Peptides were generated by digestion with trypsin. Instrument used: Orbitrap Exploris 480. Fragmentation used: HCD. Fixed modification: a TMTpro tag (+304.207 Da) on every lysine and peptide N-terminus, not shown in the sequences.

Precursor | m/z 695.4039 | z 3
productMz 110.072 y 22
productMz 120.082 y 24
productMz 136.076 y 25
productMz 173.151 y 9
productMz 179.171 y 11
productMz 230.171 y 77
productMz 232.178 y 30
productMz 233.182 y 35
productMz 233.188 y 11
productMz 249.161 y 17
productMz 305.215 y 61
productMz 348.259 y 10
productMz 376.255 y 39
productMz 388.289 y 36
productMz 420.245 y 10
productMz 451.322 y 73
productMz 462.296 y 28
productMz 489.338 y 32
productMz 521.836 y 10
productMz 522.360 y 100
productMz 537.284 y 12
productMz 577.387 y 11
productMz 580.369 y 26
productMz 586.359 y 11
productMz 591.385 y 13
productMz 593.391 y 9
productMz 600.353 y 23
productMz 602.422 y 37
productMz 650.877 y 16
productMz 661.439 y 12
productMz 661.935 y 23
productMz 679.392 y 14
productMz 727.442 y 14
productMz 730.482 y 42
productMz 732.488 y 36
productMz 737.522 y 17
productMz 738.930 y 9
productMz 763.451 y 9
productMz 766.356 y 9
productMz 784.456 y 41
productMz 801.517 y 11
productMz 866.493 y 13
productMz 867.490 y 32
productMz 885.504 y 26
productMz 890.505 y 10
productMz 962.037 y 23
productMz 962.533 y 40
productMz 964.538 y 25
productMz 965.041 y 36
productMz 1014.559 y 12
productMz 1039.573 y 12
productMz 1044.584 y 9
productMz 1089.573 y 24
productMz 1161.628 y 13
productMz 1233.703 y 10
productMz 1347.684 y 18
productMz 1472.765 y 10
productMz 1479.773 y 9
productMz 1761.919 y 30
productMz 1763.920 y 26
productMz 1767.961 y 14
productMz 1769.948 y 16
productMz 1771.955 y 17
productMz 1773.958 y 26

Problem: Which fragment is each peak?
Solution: 120.08 = immonium F | 305.22 = intact tag | 451.32 = y1 | 462.30 = b3++ | 580.37 = y2 | 600.35 = b5++ | 650.88 = b6++ | 679.39 = b7++ | 727.44 = y3 | 737.52 = b1 | 784.46 = y4 | 867.49 = y5-H2O | 885.50 = y5 | 1014.56 = y6 | 1161.63 = y7 | 1347.68 = y9

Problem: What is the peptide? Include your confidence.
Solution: KGEFETGFEK
Posterior probability: 0.99

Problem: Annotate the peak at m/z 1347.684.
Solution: The ion y9 accounts for m/z 1347.684: the last 9 residues (GEFETGFEK), charge 1+.

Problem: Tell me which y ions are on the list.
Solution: y1, y2, y3, y4, y5, y6, y7 and y9.

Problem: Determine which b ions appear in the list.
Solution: b1, b3, b5, b6 and b7.